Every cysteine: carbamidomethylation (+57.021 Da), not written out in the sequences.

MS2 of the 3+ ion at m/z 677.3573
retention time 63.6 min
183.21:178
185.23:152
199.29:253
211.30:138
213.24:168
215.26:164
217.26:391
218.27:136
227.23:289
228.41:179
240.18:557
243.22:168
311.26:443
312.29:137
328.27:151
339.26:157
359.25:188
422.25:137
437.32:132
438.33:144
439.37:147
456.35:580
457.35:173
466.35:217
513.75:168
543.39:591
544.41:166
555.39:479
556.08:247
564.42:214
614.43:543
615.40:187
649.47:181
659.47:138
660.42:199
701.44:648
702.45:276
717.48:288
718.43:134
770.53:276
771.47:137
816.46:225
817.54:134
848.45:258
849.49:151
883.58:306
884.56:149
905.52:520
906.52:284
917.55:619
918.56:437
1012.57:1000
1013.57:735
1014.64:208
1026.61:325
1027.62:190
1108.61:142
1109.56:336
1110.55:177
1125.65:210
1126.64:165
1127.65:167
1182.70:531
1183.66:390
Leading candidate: LRLEEELELGFSASPPSR, 0.99
Monoisotopic mass: 2029.0480 Da
Precursor mass error: +1.0 ppm
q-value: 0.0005
Source protein: Titin (TTN, Q8WZ42)
Protein positions: 33040-33057
Protein's organism: Homo sapiens
Stretches of unproven order: L1-E6, P16-R18
Peak identities: b8 at 1012.57 | b8 iso1 at 1013.57 | y7 at 701.44 | y5 at 543.39 | y4 at 456.35 | y6 at 614.43 | b10 at 1182.70 | y9 at 905.52 | b10 iso1 at 1183.66 | b7 at 883.58 | y9 iso1 at 906.52 | b6 at 770.53 | y7 iso1 at 702.45 | y8 at 848.45 | b9 at 1125.65 | y3 at 359.25 | y6 iso1 at 615.40 | y4 iso1 at 457.35 | y5 iso1 at 544.41 | b9 iso1 at 1126.64 | y8 iso1 at 849.49 | b7 iso1 at 884.56 | y4-H2O at 438.33 | b6 iso1 at 771.47

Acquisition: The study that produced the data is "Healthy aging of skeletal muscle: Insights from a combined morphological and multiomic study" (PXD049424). The sample is from Homo sapiens. Protein digestion was performed with trypsin. The spectra come from Orbitrap Fusion Lumos, and fragmentation was by HCD. Low-resolution MS/MS; allow 0.5 m/z on fragment masses.